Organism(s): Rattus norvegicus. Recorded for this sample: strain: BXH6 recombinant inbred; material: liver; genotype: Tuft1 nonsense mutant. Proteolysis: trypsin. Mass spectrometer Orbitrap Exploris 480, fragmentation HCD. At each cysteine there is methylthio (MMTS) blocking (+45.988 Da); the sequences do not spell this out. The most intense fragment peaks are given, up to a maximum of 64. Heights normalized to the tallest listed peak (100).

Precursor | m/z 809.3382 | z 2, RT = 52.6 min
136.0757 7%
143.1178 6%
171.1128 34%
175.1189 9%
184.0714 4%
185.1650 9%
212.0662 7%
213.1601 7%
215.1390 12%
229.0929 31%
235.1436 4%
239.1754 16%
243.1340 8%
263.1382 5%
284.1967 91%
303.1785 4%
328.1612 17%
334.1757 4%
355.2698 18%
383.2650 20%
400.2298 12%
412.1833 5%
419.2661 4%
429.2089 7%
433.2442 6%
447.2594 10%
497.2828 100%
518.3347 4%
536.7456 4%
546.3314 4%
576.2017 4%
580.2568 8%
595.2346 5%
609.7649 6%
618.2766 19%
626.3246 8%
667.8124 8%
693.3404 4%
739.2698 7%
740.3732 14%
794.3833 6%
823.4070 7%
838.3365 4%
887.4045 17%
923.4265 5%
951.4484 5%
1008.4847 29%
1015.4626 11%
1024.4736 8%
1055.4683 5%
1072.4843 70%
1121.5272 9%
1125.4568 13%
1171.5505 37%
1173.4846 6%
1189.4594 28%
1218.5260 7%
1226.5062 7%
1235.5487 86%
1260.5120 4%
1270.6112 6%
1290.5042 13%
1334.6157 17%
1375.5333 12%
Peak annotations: 580.2568 -> y6, 693.3404 -> y7 +I, 794.3833 -> y8 +T, 923.4265 -> y9 +E, 1024.4736 -> y10 +T, 1173.4846 -> y11 +C, 1260.5120 -> y12 +S, 1375.5333 -> y13 +D, 243.1340 -> b2 +LE, 1125.4568 -> b10, 215.1390 -> a2
Hits:
1. LEDSCTETISSSGDK | very likely, 90%
Modifications: only the fixed ones
Chemical formula: C62H104N16O30S2
Precursor error: +4.5 ppm
Backbone bonds with an ion: 9 of 14
Protein's organism: Rattus norvegicus
Measured neutral mass: 1616.662 Da
Stretches of unproven order: L1-E2, S11-K15
Probable co-eluting peptide: VALVYGQM(ox)NEPPGAR [z=2] - 171.1128 -> b2, 175.1189 -> y1, 284.1967 -> b3, 303.1785 -> y3, 383.2650 -> b4, 400.2298 -> y4, 497.2828 -> y5, 546.3314 -> b5, 626.3246 -> y6, 740.3732 -> y7, 887.4045 -> y8, 1015.4626 -> y9, 1072.4843 -> y10, 1121.5272 -> b10, 1235.5487 -> y11, 1334.6157 -> y12